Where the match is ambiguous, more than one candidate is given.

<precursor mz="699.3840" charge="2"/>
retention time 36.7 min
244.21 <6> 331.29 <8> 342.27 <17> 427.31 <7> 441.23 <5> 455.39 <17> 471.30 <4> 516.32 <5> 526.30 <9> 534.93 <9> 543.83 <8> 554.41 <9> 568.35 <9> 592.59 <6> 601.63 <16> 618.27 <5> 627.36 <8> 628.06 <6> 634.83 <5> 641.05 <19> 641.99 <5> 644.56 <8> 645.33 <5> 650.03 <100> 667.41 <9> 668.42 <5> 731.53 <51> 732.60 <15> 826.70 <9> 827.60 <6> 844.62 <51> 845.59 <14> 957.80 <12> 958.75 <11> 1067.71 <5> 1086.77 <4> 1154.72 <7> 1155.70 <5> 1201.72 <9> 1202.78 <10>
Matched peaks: 244.21 -> y2+; 331.29 -> y3+; 516.32 -> y4+; 644.56 -> y5+; 731.53 -> y6+; 844.62 -> y7+; 957.80 -> y8+; 1086.77 -> y9+; 543.83 -> y9++; 1201.72 -> y10+; 601.63 -> y10++; 650.03 -> y11++; 441.23 -> b4+; 554.41 -> b5+; 667.41 -> b6+; 1067.71 -> b9+; 1154.72 -> b10+; 627.36 -> y5-NH3+; 592.59 -> y10-H2O++; 641.05 -> y11-H2O++; 668.42 -> b6+ 13C; 732.60 -> y6+ 13C; 845.59 -> y7+ 13C; 1155.70 -> b10+ 13C
Likeliest peptide: VPDEILSQK[Carbamidomethyl]SPK
Confidence in the match: 0.90
Precursor mass error: -2.0 ppm | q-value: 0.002 | Source protein: Period circadian protein (per, P07663) | Position in protein: 379-390 | Species: Drosophila melanogaster | Order taken from the database: P11-K12

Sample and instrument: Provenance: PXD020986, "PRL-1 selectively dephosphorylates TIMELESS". The sample was obtained from Drosophila melanogaster. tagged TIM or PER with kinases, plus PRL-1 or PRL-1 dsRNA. Sample conditions: strain: S2; material: cells, immunoprecipitated gel band. The protein sample was treated with trypsin for digestion. The measurements used LTQ Orbitrap Elite as the mass spectrometer and CID for fragmentation. Low-resolution MS/MS; allow 0.5 m/z on fragment masses.